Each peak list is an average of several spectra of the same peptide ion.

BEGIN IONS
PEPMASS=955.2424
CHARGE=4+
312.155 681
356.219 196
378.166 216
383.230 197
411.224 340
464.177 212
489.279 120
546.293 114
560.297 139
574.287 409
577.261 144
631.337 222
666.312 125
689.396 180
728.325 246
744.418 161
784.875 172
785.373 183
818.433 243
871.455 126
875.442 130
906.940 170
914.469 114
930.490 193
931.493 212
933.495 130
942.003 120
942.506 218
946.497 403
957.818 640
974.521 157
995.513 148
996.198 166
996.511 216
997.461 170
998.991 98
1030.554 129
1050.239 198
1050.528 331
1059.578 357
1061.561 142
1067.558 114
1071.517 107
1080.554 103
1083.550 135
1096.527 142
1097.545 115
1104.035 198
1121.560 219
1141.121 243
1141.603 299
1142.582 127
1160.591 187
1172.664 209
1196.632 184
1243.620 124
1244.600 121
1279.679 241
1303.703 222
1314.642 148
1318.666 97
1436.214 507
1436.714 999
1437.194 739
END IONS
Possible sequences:
#1 FIPVDVYIPGC[Carbamidomethyl]PPRPEAYMQALMLLQESIGKER (prob. 90%)
Formula: C173H273N43O48S3 | Monoisotopic mass: 3816.9405 Da | Explained intensity: 47% | Bonds covered: 10 of 32 | Taxon: Escherichia coli
Explained peaks: {"312.155": "int. PVD", "378.166": "int. DVY", "411.224": "int. PVDV", "489.279": "y4+", "574.287": "int. PVDVY", "689.396": "y6+", "744.418": "y13++", "818.433": "y7+", "946.497": "y8+", "957.818": "y25+++", "995.513": "y26+++", "1059.578": "y9+", "1172.664": "y10+", "1243.620": "b11-H2O+", "1303.703": "y11+", "1314.642": "b23-H2O++", "1436.214": "y25++", "1436.714": "y25++ isotope", "1437.194": "y25++ 2nd isotope"}

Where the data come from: Material from Escherichia coli was analysed. Spectra were acquired by HCD fragmentation.